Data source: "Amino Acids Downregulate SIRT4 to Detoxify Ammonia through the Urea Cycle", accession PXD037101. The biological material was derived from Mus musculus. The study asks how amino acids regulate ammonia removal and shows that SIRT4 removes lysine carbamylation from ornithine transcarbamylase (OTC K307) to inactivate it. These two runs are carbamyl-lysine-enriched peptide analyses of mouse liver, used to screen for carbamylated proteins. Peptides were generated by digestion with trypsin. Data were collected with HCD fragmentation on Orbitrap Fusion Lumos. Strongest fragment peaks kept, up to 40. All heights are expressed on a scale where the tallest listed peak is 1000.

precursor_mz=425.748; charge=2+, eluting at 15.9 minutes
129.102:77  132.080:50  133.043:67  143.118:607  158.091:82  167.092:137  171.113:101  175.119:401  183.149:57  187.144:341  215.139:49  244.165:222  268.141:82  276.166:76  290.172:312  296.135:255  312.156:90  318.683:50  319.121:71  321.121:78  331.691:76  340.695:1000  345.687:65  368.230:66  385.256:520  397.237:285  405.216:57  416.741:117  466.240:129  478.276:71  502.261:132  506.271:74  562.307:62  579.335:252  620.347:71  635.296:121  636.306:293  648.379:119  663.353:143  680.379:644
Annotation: 175.12 y1 +R, 385.26 y3 +PI, 579.34 y4 +H(cam), 290.17 y4^2, 680.38 y5 +T, 340.70 y5^2, 397.24 y6^2 +L, 171.11 b2 +GL, 466.24 b4 +TH(cam), 158.09 y1-17, 368.23 y3-17, 562.31 y4-17, 663.35 y5-17, 331.69 y5-18^2, 143.12 a2, 244.17 a3, 416.74 precursor-18^2, 187.14 int LT-28, 215.14 int LT, 268.14 int TH(cam)-28, 296.14 int TH(cam), 506.27 int LTH(cam)P
Likeliest peptide: GLTH(cam)PIR, probability 90%
Modifications: carbamidomethylation on H4; Calculated mass: 849.4821 Da; Matched intensity: 78%; Protein: Glutathione S-transferase Mu 1 (Gstm1, P10649); Protein's organism: Mus musculus; Measured neutral mass: 849.481 Da